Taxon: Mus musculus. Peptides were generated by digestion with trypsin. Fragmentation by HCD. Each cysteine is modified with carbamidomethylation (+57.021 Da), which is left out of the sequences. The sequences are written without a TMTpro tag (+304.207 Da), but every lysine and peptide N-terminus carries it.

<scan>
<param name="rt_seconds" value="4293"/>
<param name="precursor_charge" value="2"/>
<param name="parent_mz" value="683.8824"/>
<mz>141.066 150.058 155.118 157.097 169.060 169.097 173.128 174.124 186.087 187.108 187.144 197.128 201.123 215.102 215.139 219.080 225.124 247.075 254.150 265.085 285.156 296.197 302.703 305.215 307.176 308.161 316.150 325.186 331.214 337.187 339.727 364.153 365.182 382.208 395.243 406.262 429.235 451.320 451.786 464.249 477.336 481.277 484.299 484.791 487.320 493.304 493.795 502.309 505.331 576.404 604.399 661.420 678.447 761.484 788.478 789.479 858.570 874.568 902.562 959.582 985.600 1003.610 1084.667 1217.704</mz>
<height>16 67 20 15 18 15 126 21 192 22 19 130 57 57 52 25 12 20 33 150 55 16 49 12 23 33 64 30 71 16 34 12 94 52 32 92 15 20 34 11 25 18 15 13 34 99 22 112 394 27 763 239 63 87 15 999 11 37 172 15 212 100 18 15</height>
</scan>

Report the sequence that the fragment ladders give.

Neutral mass 1365.750 Da (precursor m/z 683.8824, 2+).

With water plus a proton (19.018) as the starting point, the y ladder from the C-terminus reads:
y1 150.058: +131.040 = M
y2 265.085: +115.027 = D
y3 364.153: +99.068 = V
Last y -> MH+ (whole peptide): 1002.60 = a gap, not read here

Reading the b ions from the N-terminus, with a proton (1.007) as the start:
b1 406.262: +405.255 = T with the terminal +304.21
b2 505.331: +99.069 = V
b3 604.399: +99.068 = V
b4 661.420: +57.021 = G
b5 789.479: +128.059 = Q
b6 902.562: +113.083 = L/I
b7 1003.610: +101.048 = T
b9 1217.704: +214.094 = possibly D + V (order not shown)
Between the last b ion and the whole peptide (MH+ - H2O): 131.04 = M

The matched peptide reads TVVGQITVDM and has a calculated mass of 1365.750 Da. Caveat: nothing in these steps tells L from I.

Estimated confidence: almost certain
Assigned peaks:
mz,ion
150.06,y1
157.10,VG internal
173.13,TV-CO internal
186.09,GQ internal
187.11,VD-CO internal
187.14,IT-CO internal
197.13,IT-H2O internal
201.12,TV internal
215.10,VD internal
215.14,IT internal
247.08,y2-H2O
265.09,y2
285.16,VGQ internal
305.22,intact tag
316.15,TVD internal
364.15,y3
406.26,b1
429.24,ITVD internal
477.34,a2
487.32,b2-H2O
505.33,b2
576.40,a3
604.40,b3
661.42,b4
761.48,a5
789.48,b5
874.57,a6
902.56,b6
985.60,b7-H2O
1003.61,b7
1084.67,b8-H2O
1217.70,b9